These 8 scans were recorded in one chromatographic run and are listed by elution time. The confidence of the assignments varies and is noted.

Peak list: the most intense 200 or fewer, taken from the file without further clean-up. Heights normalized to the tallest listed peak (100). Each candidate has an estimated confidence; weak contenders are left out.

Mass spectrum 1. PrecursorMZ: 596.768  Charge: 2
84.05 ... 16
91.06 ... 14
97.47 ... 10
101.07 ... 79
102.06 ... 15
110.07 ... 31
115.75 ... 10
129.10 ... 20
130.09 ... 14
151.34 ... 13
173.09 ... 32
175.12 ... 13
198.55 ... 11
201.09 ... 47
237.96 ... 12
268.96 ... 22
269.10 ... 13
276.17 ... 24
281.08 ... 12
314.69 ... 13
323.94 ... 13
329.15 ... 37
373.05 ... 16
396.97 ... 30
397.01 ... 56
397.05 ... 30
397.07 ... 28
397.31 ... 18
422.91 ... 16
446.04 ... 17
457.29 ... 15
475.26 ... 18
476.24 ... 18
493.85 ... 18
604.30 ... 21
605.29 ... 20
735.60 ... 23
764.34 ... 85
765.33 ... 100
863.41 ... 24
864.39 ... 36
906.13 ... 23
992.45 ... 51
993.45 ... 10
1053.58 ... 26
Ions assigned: 84.05: Imm-E-18, 101.07: Imm-Q, 102.06: Imm-E, 173.09: a2, 175.12: y1, 201.09: b2, 276.17: y2, 329.15: b3, 476.24: y4, 605.29: y5, 765.33: y6, 864.39: y7, 992.45: y8, 993.45: y8 isotope
Call: AEQVC[Carbamidomethyl]EAQ[Deamidated]TR
Certainty: very likely, 90%
Molecular formula: C46H77N15O20S
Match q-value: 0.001

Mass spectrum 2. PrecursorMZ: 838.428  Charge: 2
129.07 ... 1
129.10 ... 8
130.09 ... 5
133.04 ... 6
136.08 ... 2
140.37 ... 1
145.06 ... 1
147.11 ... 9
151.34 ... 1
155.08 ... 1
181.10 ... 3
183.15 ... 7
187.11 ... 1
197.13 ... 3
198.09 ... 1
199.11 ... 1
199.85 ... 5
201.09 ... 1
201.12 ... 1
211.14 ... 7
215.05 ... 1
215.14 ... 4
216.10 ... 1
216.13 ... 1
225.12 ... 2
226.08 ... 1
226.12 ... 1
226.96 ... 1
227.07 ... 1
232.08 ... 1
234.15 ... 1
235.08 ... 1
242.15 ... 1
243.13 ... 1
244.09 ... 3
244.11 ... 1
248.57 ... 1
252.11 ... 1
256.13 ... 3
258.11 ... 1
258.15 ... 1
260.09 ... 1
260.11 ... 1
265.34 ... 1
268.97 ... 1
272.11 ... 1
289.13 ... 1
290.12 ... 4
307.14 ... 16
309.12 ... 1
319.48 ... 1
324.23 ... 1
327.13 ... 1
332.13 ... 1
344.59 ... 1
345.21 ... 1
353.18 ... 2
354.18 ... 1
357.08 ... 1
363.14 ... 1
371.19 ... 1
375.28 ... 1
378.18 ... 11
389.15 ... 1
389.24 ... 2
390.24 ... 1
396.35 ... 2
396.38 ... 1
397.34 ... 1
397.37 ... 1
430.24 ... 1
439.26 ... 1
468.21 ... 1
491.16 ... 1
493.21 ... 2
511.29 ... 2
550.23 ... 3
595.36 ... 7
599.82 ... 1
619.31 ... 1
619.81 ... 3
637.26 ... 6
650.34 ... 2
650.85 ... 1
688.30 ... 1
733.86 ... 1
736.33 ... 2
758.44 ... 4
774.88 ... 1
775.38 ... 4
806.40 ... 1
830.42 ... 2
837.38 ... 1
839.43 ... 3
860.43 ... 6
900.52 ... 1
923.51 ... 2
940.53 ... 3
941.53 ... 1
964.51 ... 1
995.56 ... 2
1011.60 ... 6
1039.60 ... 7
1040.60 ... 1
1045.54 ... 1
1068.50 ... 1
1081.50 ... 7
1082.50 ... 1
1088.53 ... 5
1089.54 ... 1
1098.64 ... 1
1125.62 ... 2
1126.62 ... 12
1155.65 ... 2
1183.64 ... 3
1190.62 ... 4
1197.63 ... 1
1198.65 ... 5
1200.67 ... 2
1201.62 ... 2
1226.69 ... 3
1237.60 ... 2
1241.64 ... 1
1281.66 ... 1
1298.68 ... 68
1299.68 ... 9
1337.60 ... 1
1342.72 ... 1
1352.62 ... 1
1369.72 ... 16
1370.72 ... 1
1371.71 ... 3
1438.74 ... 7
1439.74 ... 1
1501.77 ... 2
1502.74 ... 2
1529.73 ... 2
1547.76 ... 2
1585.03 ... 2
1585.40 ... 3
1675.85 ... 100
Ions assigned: 129.10: y1-18, 130.09: y1-17, 133.04: Imm-C(cam), 145.06: internal-SG, 147.11: y1, 183.15: a2, 187.11: internal-VS, 201.12: internal-TV, 211.14: b2, 232.08: internal-AC[Carbamidomethyl], 244.09: internal-GDA, 260.09: internal-SGD, 289.13: y2-18, 290.12: y2-17, 307.14: y2, 324.23: b3, 378.18: y3, 439.26: b4, 493.21: y4, 511.29: b9-18^2, 550.23: y5, 595.36: b5, 619.31: y11^2, 637.26: y6, 736.33: y7, 940.53: b8, 941.53: b8 isotope, 1011.60: a9, 1039.60: b9, 1040.60: b9 isotope, 1081.50: y10, 1082.50: y10 isotope, 1126.62: b10, 1155.65: a11, 1183.64: b11, 1237.60: y11, 1281.66: b12-17, 1298.68: b12, 1299.68: b12 isotope, 1352.62: y12, 1369.72: b13, 1370.72: b13 isotope, 1529.73: b14, 1675.85: p
Call: PLIDRPFTVSGDAC[Carbamidomethyl]K
Certainty: near certain, 99%
Molecular formula: C73H118N20O23S
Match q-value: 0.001

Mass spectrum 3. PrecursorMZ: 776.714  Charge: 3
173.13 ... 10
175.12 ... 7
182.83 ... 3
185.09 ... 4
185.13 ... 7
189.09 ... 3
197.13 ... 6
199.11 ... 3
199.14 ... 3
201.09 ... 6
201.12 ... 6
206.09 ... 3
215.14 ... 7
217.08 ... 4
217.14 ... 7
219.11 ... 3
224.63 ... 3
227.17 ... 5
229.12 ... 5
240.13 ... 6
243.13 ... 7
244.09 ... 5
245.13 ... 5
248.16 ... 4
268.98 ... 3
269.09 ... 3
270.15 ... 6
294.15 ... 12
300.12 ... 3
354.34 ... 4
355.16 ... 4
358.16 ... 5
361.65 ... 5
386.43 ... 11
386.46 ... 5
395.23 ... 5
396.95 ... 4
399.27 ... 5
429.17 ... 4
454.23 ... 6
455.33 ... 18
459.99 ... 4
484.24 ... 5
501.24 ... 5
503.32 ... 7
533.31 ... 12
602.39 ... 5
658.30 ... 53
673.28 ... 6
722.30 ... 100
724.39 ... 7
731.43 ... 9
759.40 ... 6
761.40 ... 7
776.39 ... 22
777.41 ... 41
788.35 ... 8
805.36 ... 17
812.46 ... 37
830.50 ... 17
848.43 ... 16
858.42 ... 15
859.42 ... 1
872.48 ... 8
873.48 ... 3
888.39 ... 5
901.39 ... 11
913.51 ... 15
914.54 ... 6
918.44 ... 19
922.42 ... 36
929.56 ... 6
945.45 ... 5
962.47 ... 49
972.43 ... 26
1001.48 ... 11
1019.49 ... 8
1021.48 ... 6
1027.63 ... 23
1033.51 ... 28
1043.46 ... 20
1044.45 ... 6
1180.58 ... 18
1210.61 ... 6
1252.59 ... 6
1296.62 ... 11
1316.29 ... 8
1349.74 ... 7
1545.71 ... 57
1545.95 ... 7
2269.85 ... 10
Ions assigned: 185.13: b2, 294.15: y2, 300.12: internal-PSD, 361.65: y6^2, 429.17: internal-PSDE, 484.24: b5-18, 658.30: y6-64, 722.30: y6, 805.36: b8, 858.42: y8-64, 859.42: y8-64 isotope, 918.44: b9, 922.42: y8, 1001.48: b10-18, 1019.49: b10, 1021.48: y9
Call: LATDTTSDITVSTVSLPSDEM[Oxidation]K as its M+1 isotope
Certainty: very likely, 90%
Molecular formula: C96H163N23O41S
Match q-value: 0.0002

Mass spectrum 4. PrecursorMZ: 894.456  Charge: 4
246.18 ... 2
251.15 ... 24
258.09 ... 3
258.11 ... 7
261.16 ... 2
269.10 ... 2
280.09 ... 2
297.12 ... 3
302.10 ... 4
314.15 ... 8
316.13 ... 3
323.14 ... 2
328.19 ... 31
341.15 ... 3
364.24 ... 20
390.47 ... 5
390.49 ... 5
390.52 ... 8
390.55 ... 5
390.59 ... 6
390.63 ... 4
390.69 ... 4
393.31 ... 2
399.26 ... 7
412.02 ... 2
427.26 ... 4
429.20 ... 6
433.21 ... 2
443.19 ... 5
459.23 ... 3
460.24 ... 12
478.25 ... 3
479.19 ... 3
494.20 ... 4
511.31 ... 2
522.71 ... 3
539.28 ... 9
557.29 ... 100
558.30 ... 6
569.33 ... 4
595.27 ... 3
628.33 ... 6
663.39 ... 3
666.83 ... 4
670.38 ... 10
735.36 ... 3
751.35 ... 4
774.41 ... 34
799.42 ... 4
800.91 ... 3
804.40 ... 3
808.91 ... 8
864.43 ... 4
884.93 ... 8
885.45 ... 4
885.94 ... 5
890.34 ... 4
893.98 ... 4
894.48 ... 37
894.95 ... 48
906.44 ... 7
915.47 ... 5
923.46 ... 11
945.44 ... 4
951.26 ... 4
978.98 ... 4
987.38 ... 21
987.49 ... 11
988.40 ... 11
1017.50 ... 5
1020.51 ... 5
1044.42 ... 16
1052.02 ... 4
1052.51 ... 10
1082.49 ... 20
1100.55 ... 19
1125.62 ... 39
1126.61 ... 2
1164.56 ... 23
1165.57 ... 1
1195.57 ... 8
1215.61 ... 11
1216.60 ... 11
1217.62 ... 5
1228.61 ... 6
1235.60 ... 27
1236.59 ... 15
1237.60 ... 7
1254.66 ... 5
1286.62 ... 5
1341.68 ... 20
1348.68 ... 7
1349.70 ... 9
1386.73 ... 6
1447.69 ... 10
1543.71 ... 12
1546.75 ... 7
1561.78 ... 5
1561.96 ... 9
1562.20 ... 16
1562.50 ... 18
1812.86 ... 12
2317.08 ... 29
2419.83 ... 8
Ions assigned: 297.12: b3-17, 314.15: b3, 443.19: b4, 460.24: y4, 539.28: y5-18, 557.29: y5, 558.30: y5 isotope, 569.33: internal-PTKEL, 670.38: y6, 799.42: y7, 808.91: y14^2, 864.43: b15^2, 906.44: b16-17^2, 923.46: y16^2, 978.98: b17^2, 1052.02: y18^2, 1052.51: b18^2, 1100.55: b10, 1125.62: y10, 1126.61: y10 isotope, 1164.56: y20-17^2, 1228.61: b11, 1254.66: y11, 1341.68: y12
Call: NAQESTDKLIQELEQTQFQSEPTKELPPESK as its M+2 isotope
Certainty: very likely, 90%
Molecular formula: C153H246N40O58
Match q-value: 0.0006

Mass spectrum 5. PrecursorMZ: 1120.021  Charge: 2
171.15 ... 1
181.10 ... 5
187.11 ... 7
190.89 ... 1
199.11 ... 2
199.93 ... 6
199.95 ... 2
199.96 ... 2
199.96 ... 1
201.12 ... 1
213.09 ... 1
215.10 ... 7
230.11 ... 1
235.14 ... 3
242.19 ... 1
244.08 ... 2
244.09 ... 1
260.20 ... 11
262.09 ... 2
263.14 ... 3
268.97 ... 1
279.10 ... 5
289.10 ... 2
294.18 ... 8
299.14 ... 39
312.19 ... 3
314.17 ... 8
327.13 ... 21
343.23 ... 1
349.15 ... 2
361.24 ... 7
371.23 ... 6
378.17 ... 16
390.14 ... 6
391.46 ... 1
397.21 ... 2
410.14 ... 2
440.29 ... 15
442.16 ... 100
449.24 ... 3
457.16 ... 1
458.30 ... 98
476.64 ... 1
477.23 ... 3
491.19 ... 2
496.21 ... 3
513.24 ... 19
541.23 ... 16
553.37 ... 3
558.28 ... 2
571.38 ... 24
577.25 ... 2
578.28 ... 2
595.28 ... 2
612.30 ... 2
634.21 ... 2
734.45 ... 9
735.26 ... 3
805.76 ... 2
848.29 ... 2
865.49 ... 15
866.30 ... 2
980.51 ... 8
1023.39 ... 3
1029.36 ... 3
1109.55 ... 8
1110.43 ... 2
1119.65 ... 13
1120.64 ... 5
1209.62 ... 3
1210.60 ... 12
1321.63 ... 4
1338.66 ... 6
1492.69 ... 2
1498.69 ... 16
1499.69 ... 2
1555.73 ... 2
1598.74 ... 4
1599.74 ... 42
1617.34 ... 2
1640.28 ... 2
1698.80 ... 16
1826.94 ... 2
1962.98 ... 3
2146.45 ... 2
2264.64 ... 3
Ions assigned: 181.10: internal-PT-18, 187.11: internal-DV-28, 199.11: internal-PT, 201.12: internal-VT, 215.10: internal-DV, 230.11: internal-QT, 242.19: y2-18, 244.08: internal-TC[Carbamidomethyl]-18, 260.20: y2, 262.09: internal-TC[Carbamidomethyl], 279.10: internal-YD, 289.10: internal-C[Carbamidomethyl]Q, 294.18: internal-LPT-18, 299.14: a2, 312.19: internal-LPT, 314.17: internal-DVV, 327.13: b2, 343.23: y3-18, 361.24: y3, 378.17: internal-YDV, 390.14: internal-TC[Carbamidomethyl]Q, 410.14: internal-DMY, 440.29: y4-18, 442.16: b3, 458.30: y4, 477.23: internal-YDVV, 491.19: internal-TC[Carbamidomethyl]QT, 513.24: a4, 541.23: b4, 553.37: y5-18, 571.38: y5, 734.45: y6, 865.49: y7, 980.51: y8, 1109.55: y9, 1210.60: y10, 1321.63: y11-17, 1338.66: y11, 1498.69: y12, 1499.69: y12 isotope, 1599.74: y13, 1698.80: y14
Call: YYDVVTC[Carbamidomethyl]QTQ[Deamidated]DMYLPTLK
Certainty: near certain, 99%
Molecular formula: C100H151N21O33S2
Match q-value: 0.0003

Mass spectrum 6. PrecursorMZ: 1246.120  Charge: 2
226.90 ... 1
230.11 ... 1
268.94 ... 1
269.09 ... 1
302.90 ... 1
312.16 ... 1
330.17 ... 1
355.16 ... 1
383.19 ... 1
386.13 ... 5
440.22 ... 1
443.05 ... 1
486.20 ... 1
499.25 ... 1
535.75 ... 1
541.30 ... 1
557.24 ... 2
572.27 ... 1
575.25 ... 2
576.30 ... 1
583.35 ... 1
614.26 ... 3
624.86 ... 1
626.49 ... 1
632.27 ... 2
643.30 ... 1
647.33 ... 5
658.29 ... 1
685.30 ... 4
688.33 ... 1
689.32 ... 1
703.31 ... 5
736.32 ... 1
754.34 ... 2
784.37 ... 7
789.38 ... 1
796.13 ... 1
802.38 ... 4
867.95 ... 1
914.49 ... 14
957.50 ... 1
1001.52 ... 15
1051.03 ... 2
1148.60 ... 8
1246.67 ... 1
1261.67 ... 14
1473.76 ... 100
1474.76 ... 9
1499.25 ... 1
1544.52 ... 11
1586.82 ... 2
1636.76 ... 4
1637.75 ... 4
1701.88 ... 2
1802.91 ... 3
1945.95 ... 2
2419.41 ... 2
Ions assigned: 230.11: internal-TAG, 312.16: b3-18, 330.17: b3, 383.19: b4-18, 440.22: b5-18, 576.30: y4, 647.33: y5, 689.32: b8, 914.49: y8, 1001.52: y9, 1148.60: y10, 1261.67: y11, 1473.76: y13, 1474.76: y13 isotope, 1586.82: y14, 1945.95: y18
Call: EVTAGSGSTNIPDLFSPAVAQC[Carbamidomethyl]IR as its M+1 isotope
Certainty: toss-up, 60%
Other possibilities: EVTAGSGSTN[Deamidated]IPDLFSPAVAQC[Carbamidomethyl]IR, long shot, 25%

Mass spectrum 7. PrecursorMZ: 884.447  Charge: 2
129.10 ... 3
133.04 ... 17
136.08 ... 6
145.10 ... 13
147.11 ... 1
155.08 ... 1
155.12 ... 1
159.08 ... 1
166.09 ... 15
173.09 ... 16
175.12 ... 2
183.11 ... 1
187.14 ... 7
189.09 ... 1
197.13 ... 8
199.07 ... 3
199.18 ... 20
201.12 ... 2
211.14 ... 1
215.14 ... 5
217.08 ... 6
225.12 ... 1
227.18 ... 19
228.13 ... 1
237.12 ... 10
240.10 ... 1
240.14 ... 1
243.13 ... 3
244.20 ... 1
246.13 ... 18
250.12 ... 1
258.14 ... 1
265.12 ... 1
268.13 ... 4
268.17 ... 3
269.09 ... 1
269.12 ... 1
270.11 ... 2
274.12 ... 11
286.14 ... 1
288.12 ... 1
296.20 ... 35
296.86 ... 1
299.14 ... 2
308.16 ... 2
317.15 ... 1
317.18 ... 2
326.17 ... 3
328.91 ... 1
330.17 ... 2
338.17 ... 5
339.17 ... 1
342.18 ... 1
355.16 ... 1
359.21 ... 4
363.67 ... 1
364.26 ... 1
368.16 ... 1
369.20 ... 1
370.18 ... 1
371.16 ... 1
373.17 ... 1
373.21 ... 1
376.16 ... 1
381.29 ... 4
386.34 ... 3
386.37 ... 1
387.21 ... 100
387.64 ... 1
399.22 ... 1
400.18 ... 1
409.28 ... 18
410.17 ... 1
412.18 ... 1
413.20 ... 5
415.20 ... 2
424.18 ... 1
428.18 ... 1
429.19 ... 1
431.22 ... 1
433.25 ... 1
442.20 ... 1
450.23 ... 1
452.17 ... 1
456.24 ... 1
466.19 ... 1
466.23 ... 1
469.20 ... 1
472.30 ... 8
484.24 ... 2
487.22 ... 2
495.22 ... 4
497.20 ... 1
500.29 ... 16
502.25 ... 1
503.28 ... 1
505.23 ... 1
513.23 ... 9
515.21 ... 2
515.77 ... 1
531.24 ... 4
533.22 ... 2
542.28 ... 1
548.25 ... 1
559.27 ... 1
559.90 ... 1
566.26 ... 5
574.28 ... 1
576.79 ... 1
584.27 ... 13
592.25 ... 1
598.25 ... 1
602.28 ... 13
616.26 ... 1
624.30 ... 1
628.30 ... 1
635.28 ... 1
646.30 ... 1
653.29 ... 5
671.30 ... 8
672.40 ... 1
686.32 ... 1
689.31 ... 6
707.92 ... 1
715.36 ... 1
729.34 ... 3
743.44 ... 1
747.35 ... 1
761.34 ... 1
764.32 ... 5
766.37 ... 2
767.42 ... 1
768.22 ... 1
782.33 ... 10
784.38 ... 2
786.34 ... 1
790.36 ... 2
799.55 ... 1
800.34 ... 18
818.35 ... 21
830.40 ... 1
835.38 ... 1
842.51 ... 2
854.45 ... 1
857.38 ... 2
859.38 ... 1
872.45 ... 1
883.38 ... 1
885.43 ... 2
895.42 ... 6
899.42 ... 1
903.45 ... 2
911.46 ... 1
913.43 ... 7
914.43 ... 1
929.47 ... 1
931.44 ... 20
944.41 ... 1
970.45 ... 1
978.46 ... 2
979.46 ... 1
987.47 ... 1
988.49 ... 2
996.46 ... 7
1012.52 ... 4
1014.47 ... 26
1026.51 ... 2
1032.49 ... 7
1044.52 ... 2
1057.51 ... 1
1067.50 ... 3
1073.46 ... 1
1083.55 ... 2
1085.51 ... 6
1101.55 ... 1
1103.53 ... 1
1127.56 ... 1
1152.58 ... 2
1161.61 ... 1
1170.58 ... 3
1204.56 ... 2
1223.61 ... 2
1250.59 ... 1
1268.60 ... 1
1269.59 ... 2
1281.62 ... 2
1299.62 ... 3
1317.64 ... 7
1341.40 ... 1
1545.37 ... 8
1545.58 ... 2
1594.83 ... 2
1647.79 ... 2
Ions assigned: 133.04: Imm-C(cam), 166.09: y1, 199.18: a2, 227.18: b2, 237.12: y2, 268.13: internal-PST-18, 270.11: internal-ASE-18, 286.14: internal-PST, 288.12: internal-ASE, 317.15: internal-SGTA, 330.17: internal-SEI, 338.17: y3, 359.21: a3, 369.20: b3-18, 373.17: internal-PSTS, 387.21: b3, 399.22: internal-IPST, 431.22: internal-SEIT, 433.25: y4-18, 472.30: a4, 500.29: b4, 531.24: internal-PSTSGT, 854.45: b8-18, 872.45: b8, 911.46: b9-18, 929.47: b9, 1012.52: b10-18, 1083.55: b11-18, 1101.55: b11, 1170.58: b12-18, 1250.59: y13-18, 1268.60: y13, 1269.59: y13 isotope, 1299.62: b13-18, 1317.64: b13
Call: LIC[Carbamidomethyl]IPSTSGTASEITAF
Certainty: very likely, 90%
Molecular formula: C77H126N18O27S
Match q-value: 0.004

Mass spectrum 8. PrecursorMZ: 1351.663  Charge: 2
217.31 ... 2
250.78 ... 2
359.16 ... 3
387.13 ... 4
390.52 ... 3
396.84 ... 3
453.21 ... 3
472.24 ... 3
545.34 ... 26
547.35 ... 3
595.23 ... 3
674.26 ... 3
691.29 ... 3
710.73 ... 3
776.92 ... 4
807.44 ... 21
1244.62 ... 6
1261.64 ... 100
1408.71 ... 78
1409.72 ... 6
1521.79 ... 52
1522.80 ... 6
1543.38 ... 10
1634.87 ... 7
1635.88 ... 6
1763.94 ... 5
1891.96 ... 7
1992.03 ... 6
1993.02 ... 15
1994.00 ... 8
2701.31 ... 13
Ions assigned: 359.16: internal-TEQ, 472.24: internal-TEQI, 545.34: y4, 691.29: b7-18, 807.44: y6, 1244.62: y10-17, 1261.64: y10, 1408.71: y11, 1409.72: y11 isotope, 1521.79: y12, 1522.80: y12 isotope, 1634.87: y13, 1635.88: y13 isotope, 1891.96: y15, 1993.02: y16, 2701.31: p
Call: GNYSMGVTEQIIFPEIDFDKIER as its M+1 isotope
Certainty: very likely, 90%
Molecular formula: C121H185N29O39S
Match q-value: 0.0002

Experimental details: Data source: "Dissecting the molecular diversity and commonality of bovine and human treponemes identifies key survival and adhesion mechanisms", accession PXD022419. Recorded for this sample: organism: Treponema phagedenis; material: cell pellet. Peptides were generated by digestion with trypsin. The spectra were recorded on Q Exactive.